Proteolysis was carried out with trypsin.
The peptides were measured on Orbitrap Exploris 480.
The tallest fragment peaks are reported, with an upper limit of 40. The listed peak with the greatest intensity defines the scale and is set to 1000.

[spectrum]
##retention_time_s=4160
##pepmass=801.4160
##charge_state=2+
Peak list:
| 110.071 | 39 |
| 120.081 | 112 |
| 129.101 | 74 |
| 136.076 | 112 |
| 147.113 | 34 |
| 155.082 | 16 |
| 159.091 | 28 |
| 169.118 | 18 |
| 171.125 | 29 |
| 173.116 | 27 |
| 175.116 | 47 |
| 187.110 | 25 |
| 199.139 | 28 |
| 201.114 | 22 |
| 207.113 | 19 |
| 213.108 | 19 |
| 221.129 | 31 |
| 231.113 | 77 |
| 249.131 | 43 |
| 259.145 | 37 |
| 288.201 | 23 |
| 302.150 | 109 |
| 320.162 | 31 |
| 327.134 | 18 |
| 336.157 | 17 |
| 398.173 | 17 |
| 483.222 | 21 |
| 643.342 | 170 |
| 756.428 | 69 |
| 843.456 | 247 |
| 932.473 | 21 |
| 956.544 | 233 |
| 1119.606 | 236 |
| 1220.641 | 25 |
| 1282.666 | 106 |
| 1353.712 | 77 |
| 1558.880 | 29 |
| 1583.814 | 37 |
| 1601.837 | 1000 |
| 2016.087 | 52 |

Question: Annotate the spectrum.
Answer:
y1: 175.12
y2: 288.20
y5: 643.34
y6: 756.43
y7: 843.46
y8: 956.54
y9: 1119.61
y10: 1282.67
y11: 1353.71
b3: 320.16
b4: 483.22
b2-H2O: 231.11
b3-H2O: 302.15
a2: 221.13
YY internal: 327.13
TAY internal: 336.16
AYY internal: 398.17
imm F: 120.08
imm Y: 136.08

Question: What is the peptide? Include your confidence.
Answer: FTAYYLSLPEELR
Confidence in the match: near certain

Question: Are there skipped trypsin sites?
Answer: Count: 0.